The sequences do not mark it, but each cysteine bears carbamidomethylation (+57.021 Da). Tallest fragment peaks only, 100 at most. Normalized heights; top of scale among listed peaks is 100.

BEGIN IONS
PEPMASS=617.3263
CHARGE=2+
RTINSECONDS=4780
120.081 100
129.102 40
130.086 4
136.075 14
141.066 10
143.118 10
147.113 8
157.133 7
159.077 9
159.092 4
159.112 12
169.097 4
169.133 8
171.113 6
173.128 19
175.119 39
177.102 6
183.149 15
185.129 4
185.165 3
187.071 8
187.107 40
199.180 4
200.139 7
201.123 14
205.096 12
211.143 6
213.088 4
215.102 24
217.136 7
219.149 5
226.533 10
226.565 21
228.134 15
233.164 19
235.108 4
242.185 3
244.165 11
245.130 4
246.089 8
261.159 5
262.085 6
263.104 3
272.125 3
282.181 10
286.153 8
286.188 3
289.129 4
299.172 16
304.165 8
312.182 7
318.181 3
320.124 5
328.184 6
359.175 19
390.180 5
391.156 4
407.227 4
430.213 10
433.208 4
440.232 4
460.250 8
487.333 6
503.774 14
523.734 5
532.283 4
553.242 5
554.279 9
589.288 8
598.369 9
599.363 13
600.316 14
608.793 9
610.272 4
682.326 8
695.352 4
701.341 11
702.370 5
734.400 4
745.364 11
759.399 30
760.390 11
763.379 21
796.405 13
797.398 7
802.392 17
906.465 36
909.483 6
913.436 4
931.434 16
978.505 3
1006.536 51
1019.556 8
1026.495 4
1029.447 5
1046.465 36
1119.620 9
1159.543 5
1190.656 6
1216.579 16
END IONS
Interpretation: DVIFGIEGVER - 99%
PTMs: none
Molecular formula: C55H88N14O18
Precursor error: -1.7 ppm
Intensity explained: 29%
Bond coverage: 8 of 10
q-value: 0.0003
Protein match: DUF2520 domain-containing protein (Ferpe_1613, H9UDS9)
Location: 134-144
Species: Fervidobacterium pennivorans
Order not fixed by the main ion series: D1-V2, G8-V9
Ions assigned:
120.081,immonium F
175.119,y1
187.107,a2
215.102,b2
286.153,y2-H2O
304.165,y2
318.181,int(IFG)
328.184,b3
460.250,y4
532.283,b5
589.288,y5
702.370,y6
759.399,y7
906.465,y8
1019.556,y9
Probable second peptide in the scan: VSLMNLAIPITCKYPK (3+), giving y1 147.113, y2 244.165, y3 407.227, y5 695.352, y6 796.405, y7 909.483, y8 1006.536, y9 1119.620, y10 1190.656

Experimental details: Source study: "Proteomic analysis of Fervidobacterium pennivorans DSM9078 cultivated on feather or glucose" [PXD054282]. Organism(s): Fervidobacterium pennivorans DSM 9078. Sample details: strain: DSM 9078; genome: CP003260. Digestion of the proteins employed trypsin. The instrument used was Orbitrap Exploris 480.